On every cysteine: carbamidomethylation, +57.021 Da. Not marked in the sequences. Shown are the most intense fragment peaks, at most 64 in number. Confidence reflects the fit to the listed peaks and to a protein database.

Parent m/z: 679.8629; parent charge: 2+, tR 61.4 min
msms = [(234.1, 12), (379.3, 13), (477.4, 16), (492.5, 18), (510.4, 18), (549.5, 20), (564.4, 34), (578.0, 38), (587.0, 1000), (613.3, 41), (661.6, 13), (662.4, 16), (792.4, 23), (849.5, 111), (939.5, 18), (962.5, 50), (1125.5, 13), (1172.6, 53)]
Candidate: SVPIIGIDSGADSK - very high, 99%
Molecular formula: C58H99N15O22; Monoisotopic mass: 1357.7089 Da; Precursor error: +1.7 ppm; Explained intensity: 93%; Cleavages seen: 8 of 13; Measured neutral mass: 1357.711 Da; Residues whose order the peaks leave open: S1-V2, P3-I4, I7-D8, A11-D12, S13-K14
Peak assignments:
234.1 → y2
379.3 → b4-H2O
477.4 → y5
510.4 → b5
564.4 → y6
578.0 → y12-H2O 2+
587.0 → y12 2+
792.4 → y8
849.5 → y9
939.5 → b10
962.5 → y10
1125.5 → b12
1172.6 → y12

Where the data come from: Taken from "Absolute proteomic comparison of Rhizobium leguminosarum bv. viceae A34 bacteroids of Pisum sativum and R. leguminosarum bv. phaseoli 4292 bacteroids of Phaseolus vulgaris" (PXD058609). Recorded for this sample: material: root nodule bacteroids. The enzyme used for digestion was trypsin. Acquired on LTQ Orbitrap with CID. Fragment m/z values are accurate only to about 0.5.